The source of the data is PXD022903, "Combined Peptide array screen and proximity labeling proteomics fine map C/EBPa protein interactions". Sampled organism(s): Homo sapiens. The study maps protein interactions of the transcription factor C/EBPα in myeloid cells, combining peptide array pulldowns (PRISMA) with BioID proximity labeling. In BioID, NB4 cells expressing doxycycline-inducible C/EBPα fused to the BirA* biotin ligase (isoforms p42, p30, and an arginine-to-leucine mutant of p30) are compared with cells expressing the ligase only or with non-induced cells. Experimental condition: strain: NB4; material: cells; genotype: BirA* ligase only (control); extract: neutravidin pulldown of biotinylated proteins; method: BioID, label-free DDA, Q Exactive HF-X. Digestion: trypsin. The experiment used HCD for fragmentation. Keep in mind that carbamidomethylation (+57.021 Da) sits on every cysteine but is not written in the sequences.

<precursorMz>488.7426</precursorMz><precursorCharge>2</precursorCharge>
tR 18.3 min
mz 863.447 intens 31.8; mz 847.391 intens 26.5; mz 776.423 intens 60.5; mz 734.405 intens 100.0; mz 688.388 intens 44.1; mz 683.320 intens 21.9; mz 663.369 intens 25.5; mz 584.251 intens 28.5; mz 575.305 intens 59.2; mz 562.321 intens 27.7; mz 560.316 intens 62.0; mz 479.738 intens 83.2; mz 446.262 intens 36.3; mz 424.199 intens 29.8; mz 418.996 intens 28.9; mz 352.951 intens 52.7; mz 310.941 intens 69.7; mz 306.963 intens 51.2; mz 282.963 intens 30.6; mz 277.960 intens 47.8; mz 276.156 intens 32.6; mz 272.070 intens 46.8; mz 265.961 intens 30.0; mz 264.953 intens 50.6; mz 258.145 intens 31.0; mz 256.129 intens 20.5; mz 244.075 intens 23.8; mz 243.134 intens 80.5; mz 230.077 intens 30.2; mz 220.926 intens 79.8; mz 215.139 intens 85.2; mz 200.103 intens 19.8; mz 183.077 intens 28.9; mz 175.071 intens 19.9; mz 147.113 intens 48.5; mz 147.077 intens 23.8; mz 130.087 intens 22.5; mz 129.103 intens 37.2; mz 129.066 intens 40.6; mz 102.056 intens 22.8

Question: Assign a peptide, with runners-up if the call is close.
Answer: QCIEAVEK
Conf.: confident

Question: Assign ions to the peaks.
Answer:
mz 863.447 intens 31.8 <unassigned>; mz 847.391 intens 26.5 <unassigned>; mz 776.423 intens 60.5 <unassigned>; mz 734.405 intens 100.0 <unassigned>; mz 688.388 intens 44.1 <y(6)>; mz 683.320 intens 21.9 <b(6)-H2O>; mz 663.369 intens 25.5 <unassigned>; mz 584.251 intens 28.5 <b(5)-H2O>; mz 575.305 intens 59.2 <y(5)>; mz 562.321 intens 27.7 <unassigned>; mz 560.316 intens 62.0 <unassigned>; mz 479.738 intens 83.2 <prec-H2O++>; mz 446.262 intens 36.3 <y(4)>; mz 424.199 intens 29.8 <unassigned>; mz 418.996 intens 28.9 <unassigned>; mz 352.951 intens 52.7 <unassigned>; mz 310.941 intens 69.7 <unassigned>; mz 306.963 intens 51.2 <unassigned>; mz 282.963 intens 30.6 <unassigned>; mz 277.960 intens 47.8 <unassigned>; mz 276.156 intens 32.6 <y(2)>; mz 272.070 intens 46.8 <b(2)-NH3>; mz 265.961 intens 30.0 <unassigned>; mz 264.953 intens 50.6 <unassigned>; mz 258.145 intens 31.0 <y(2)-H2O>; mz 256.129 intens 20.5 <unassigned>; mz 244.075 intens 23.8 <unassigned>; mz 243.134 intens 80.5 <unassigned>; mz 230.077 intens 30.2 <unassigned>; mz 220.926 intens 79.8 <unassigned>; mz 215.139 intens 85.2 <unassigned>; mz 200.103 intens 19.8 <unassigned>; mz 183.077 intens 28.9 <unassigned>; mz 175.071 intens 19.9 <unassigned>; mz 147.113 intens 48.5 <y(1)>; mz 147.077 intens 23.8 <unassigned>; mz 130.087 intens 22.5 <y(1)-NH3>; mz 129.103 intens 37.2 <y(1)-H2O>; mz 129.066 intens 40.6 <unassigned>; mz 102.056 intens 22.8 <imm E>